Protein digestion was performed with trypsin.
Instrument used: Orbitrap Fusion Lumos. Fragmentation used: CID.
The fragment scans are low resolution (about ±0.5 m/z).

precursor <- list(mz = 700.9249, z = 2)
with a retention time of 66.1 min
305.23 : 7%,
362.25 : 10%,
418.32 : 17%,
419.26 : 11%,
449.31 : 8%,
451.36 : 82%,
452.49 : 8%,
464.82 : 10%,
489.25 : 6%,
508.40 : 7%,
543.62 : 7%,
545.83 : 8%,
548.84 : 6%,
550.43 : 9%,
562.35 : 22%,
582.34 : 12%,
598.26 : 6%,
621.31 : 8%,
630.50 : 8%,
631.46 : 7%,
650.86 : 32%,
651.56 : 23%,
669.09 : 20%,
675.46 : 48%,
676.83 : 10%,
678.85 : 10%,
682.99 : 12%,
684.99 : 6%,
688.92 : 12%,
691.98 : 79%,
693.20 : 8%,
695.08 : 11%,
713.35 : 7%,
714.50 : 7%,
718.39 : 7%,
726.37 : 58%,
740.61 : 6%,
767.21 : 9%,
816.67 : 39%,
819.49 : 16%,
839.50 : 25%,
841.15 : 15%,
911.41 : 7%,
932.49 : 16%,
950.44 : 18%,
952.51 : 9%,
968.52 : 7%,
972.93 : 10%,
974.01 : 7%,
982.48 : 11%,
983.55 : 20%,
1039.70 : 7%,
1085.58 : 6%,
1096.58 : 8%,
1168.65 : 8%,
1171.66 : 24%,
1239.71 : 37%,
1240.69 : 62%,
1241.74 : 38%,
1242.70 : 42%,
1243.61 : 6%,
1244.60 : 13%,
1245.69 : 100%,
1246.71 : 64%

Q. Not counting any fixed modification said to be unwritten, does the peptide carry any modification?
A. Yes, record a TMTpro tag on the N-terminus and a TMTpro tag on K8.

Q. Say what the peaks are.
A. 451.36: y1 +K(tmtpro), 582.34: y2 +M, 726.37: y4 +GS, 839.50: y5 +L, 952.51: y6 +L, 1039.70: y7 +S, 362.25: b1 +(tmtpro)-G, 449.31: b2 +S, 562.35: b3 +L, 675.46: b4 +L, 819.49: b6 +GS, 950.44: b7 +M, 932.49: b7-H2O, 691.98: precursor-H2O 2+, 452.49: y1 iso1

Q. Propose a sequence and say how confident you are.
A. {"(tmtpro)-GSLLGSMK(tmtpro)": "near certain, 99%"}